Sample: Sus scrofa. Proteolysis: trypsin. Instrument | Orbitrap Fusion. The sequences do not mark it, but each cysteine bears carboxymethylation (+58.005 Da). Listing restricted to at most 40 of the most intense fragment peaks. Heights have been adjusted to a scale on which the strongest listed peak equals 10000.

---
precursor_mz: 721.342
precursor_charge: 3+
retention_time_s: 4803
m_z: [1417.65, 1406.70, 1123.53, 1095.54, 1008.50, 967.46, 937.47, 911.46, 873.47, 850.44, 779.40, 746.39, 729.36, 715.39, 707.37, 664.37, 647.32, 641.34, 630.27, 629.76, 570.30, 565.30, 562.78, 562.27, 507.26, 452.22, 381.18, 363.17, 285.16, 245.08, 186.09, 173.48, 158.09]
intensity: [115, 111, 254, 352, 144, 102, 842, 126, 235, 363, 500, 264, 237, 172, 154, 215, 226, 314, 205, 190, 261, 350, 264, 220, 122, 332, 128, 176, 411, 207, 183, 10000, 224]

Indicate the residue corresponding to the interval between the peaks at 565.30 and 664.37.
The distance between the peaks is 99.07, which fits the residue mass of valine (V), 99.07.

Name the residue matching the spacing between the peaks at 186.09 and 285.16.
The two peaks differ by 99.07; this matches valine (V), residue mass 99.07.

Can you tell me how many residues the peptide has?
Peptide length = 21 residues.

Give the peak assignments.
937.47 y9
779.40 y7
285.16 b3
850.44 y8
1095.54 y11
565.30 y5
452.22 y4
746.39 b7
729.36 b7-NH3
873.47 y9-CH4SO
647.32 b6
158.09 a2
664.37 y6
186.09 b2
363.17 y3-H2O
1008.50 y10
381.18 y3

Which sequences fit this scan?
NAVSQFVSSM(ox)SASADVLAM(ox)SK - 99%

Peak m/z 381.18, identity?
It is y3 at m/z 381.18: the last 3 residues (MSK), charge 1+.

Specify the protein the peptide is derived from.
Ubiquinol-cytochrome c reductase, Rieske iron-sulfur polypeptide 1 (UQCRFS1, F1RNZ1), residues 156 to 176 (other genes whose proteins hold it: 5).

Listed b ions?
b2, b3, b6 and b7.